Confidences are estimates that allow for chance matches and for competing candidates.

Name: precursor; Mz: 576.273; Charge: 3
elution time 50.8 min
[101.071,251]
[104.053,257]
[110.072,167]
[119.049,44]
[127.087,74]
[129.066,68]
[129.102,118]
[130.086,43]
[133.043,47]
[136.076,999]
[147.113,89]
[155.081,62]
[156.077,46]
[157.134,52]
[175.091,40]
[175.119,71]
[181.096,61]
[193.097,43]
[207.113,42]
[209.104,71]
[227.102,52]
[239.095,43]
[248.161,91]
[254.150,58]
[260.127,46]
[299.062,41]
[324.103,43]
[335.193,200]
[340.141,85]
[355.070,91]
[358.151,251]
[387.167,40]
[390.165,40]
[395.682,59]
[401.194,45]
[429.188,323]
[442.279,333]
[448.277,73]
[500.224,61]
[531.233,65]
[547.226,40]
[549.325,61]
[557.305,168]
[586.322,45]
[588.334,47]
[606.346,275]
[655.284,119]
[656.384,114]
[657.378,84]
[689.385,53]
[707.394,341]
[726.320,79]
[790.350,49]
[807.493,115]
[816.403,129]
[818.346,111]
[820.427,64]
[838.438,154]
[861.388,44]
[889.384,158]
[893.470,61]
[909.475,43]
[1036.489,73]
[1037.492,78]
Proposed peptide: GYHAPEYAMTGTLSTK, firm
Modified residues: none
Elemental formula: C76H115N19O25S
Calculated mass: 1725.8032 Da
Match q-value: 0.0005
Taxon: Arabidopsis thaliana
Residues the ladder does not order: G1-H3, P5-E6
Peaks accounted for:
- 147.11: y1+
- 248.16: y2+
- 335.19: y3+
- 448.28: y4+
- 549.33: y5+
- 606.35: y6+
- 707.39: y7+
- 838.44: y8+
- 909.48: y9+
- 358.15: b3+
- 429.19: b4+
- 655.28: b6+
- 818.35: b7+
- 889.38: b8+
- 129.10: y1-H2O+
- 130.09: y1-NH3+
- 588.33: y6-H2O+
- 689.39: y7-H2O+
- 820.43: y8-H2O+
- 340.14: b3-H2O+
- 193.10: a2+
- 401.19: a4+
- 790.35: a7+
- 861.39: a8+
- 209.10: internal HA
- 227.10: internal PE
- 260.13: internal TGT
- 390.17: internal PEY
- 104.05: imm(M)
- 110.07: imm(H)
- 136.08: imm(Y)

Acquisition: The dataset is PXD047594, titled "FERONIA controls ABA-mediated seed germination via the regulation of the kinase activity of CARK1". Species sampled: Arabidopsis thaliana. Experimental condition: material: immunoprecipitated protein; extract: immunoprecipitation, tryptic digest. Proteolytic enzyme: trypsin. The peptide ions were fragmented by HCD; the mass spectrometer was Q Exactive HF.